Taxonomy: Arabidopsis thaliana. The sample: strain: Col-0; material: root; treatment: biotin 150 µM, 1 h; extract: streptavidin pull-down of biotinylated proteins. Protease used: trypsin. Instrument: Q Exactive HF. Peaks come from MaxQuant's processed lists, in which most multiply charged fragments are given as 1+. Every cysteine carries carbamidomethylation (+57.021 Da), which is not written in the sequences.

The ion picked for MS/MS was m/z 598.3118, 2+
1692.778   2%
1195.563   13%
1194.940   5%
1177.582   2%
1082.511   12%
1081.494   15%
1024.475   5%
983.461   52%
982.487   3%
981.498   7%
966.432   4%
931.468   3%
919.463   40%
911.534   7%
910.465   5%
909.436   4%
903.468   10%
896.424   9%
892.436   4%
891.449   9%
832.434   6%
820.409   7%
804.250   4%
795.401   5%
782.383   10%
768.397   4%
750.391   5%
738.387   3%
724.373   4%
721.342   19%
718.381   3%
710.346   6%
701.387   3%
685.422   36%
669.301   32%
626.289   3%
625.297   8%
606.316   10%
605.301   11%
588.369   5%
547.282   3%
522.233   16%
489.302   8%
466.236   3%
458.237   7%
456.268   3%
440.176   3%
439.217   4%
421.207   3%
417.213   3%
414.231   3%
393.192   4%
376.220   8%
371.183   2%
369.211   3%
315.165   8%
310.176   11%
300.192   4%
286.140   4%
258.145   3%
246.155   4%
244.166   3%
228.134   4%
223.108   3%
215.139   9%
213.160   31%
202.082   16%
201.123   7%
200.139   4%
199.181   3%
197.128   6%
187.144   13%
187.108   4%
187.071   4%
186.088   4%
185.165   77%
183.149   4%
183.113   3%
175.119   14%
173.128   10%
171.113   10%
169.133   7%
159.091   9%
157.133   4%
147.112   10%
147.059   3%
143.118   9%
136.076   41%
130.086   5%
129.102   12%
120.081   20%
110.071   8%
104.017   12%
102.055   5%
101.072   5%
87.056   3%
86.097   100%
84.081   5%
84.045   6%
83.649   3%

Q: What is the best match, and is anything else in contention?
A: LVSNLFEM[+15.9949]AR - 99%

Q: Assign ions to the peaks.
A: 84.045 -> imm(E-18), 86.097 -> imm(L/I), 87.056 -> imm(N), 102.055 -> imm(E), 120.081 -> imm(F), 175.119 -> y1, 185.165 -> a2, 213.160 -> b2, 246.155 -> y2, 300.192 -> b3, 315.165 -> int(SNL), 393.192 -> y3, 414.231 -> b4, 458.237 -> y4-64, 522.233 -> y4, 605.301 -> y5-64, 669.301 -> y5, 782.383 -> y6, 832.434 -> y7-64, 896.424 -> y7, 919.463 -> y8-64, 966.432 -> y8-17, 983.461 -> y8, 1082.511 -> y9

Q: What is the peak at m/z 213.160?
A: m/z 213.160 is identified as b2, representing the first 2 residues (LV), charge 1+.

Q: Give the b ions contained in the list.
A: b2, b3 and b4.

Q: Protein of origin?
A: Protein SUPPRESSOR OF K(+) TRANSPORT GROWTH DEFECT 1 (SKD1, Q9ZNT0), residues 212 to 221.

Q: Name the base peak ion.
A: What appears at m/z 86.097 is imm(L/I), namely the immonium ion of leucine or isoleucine.